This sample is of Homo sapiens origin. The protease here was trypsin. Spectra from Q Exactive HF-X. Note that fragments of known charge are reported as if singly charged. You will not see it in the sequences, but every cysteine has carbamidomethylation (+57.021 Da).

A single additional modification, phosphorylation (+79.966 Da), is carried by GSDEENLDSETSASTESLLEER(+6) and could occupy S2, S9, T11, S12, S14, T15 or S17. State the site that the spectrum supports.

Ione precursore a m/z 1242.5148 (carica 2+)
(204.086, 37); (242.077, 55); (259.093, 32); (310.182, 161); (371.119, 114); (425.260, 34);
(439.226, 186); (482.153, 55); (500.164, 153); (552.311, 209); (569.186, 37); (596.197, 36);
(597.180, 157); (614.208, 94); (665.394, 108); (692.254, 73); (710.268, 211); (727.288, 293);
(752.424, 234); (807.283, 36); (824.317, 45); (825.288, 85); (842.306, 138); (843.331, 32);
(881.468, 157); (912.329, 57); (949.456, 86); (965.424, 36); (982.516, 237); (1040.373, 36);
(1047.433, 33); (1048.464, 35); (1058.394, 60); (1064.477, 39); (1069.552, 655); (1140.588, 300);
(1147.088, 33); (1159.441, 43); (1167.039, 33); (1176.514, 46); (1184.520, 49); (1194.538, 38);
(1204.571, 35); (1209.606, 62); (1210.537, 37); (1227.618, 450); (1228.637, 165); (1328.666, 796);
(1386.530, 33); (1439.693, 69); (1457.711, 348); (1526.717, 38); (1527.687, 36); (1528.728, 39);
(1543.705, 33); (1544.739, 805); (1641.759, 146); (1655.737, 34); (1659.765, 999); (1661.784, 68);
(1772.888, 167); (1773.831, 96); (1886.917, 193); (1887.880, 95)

The observation of y(14) at 1544.739 and y(15) at 1659.765 is consistent with S2 and inconsistent with S9. S2 accounts for y(12) at 1328.666, y(14) at 1544.739 and y(15) at 1659.765, which T11 cannot do. When tested against y(12) at 1328.666, y(14) at 1544.739 and y(15) at 1659.765, the placement at S2 holds and the placement at S12 does not. S2 is the site: GS(ph)DEENLDSETSASTESLLEER(+6).

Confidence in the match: secure
Fragment annotation:
mz,ion
242.077,b(3)-H3PO4
259.093,internal EE
310.182,y(2)
371.119,b(4)-H3PO4
439.226,y(3)
500.164,b(5)-H3PO4
552.311,y(4)
614.208,b(6)-H3PO4
665.394,y(5)
727.288,b(7)-H3PO4
752.424,y(6)
881.468,y(7)
982.516,y(8)
1058.394,b(10)-H3PO4
1064.477,y(19)-NH3++
1069.552,y(9)
1140.588,y(10)
1159.441,b(11)-H3PO4
1209.606,y(11)-H2O
1227.618,y(11)
1328.666,y(12)
1439.693,y(13)-H2O
1457.711,y(13)
1526.717,y(14)-H2O
1544.739,y(14)
1641.759,y(15)-H2O
1659.765,y(15)